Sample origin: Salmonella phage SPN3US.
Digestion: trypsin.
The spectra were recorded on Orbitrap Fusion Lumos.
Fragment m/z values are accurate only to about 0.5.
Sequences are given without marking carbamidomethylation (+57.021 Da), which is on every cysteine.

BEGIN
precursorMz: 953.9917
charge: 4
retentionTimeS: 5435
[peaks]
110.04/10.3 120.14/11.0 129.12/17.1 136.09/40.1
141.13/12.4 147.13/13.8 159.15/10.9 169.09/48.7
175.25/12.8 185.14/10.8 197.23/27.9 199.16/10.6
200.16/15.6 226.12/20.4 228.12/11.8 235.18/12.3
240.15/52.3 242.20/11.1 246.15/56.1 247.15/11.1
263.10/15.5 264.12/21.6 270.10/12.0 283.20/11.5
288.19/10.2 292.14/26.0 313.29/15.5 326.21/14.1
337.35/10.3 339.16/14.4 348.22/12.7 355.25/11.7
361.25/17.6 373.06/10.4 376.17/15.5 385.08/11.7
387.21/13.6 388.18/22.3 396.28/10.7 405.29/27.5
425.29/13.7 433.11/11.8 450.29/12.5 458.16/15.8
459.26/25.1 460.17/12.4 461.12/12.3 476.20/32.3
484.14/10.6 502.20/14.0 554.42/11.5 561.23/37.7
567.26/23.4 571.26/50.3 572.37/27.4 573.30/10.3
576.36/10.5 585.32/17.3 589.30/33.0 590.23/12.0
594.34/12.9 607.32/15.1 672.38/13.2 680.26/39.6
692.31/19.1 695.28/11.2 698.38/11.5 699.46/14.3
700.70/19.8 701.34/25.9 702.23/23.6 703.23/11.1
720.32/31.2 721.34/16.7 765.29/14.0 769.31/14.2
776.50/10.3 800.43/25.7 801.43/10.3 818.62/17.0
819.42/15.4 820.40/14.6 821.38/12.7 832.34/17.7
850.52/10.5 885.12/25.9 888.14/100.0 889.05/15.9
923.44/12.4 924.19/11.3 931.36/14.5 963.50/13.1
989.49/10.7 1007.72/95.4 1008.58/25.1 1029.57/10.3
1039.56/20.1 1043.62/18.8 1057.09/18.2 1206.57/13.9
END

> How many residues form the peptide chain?
36 residues in total.

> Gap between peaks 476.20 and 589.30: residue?
A difference of 113.10 is observed; it matches leucine or isoleucine (L/I), residue mass 113.08.

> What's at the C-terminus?
It is lysine (K).

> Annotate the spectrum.
- 136.09: imm Y
- 147.13: y1
- 228.12: y2-H2O
- 246.15: y2
- 264.12: a2
- 292.14: b2
- 361.25: y3
- 387.21: b3-H2O
- 388.18: b3-NH3
- 458.16: b4-H2O
- 476.20: b4
- 571.26: y5
- 589.30: b5
- 590.23: b5 iso1
- 692.31: a6
- 699.46: y6
- 720.32: b6
- 721.34: b6 iso1
- 888.14: y17(2+) or y26(3+)
- 923.44: y18(2+)
- 989.49: b9
- 1007.72: y20(2+)
- 1043.62: y10
- 1057.09: y21(2+)
- 1206.57: y11

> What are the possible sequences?
QYIAIMPGDYQGTVYVPAAPGSLTLYGTGEKPIDVK
Match probability: 0.99

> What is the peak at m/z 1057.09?
What appears at m/z 1057.09 is y21(2+), namely the last 21 residues (VPAAPGSLTLYGTGEKPIDVK), charge 2+.

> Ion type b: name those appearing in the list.
b2, b4, b5, b6 and b9.

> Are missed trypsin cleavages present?
Zero missed sites.

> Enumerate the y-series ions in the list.
y1, y2, y3, y5, y6, y10, y11, y18, y20 and y21.